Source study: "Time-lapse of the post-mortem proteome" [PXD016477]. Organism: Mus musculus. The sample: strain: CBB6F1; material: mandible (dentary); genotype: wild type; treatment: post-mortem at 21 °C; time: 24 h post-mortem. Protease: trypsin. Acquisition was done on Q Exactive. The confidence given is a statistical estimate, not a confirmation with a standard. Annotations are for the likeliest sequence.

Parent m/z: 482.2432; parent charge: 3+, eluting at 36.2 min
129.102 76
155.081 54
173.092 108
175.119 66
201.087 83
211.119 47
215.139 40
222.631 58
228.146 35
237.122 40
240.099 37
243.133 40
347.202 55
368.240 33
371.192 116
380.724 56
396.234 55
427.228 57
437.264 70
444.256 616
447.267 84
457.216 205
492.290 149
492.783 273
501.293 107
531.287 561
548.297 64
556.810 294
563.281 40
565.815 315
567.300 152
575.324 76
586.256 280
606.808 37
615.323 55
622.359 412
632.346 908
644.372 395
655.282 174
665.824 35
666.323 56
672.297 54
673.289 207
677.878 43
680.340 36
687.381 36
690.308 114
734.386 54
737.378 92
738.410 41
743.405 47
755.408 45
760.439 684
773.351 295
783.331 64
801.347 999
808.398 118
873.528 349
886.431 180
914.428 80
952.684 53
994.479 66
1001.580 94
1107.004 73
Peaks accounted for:
- y1 +R, 175.12
- y3 +AT, 347.20
- y4 +P, 444.26
- y4 2+, 222.63
- y5 +S, 531.29
- y6 +L, 644.37
- b2 +AR, 228.15
- b4 +ND, 457.22
- b5 +E, 586.26
- b6 +S, 673.29
- b7 +Q, 801.35
- b8 +L, 914.43
- y4-NH3, 427.23
- y7-NH3, 755.41
- b2-NH3, 211.12
- b6-H2O, 655.28
- b7-H2O, 783.33
- a7, 773.35
- a8, 886.43
Match: ARNDESQLSPATR
Estimated confidence: very high, 99%
Runners-up: none
Precursor mass error: +0.8 ppm | Matched intensity: 43% | Backbone bonds with an ion: 9 of 12 | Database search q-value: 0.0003 | Order taken from the database: A1-R2, N3-D4, A11-T12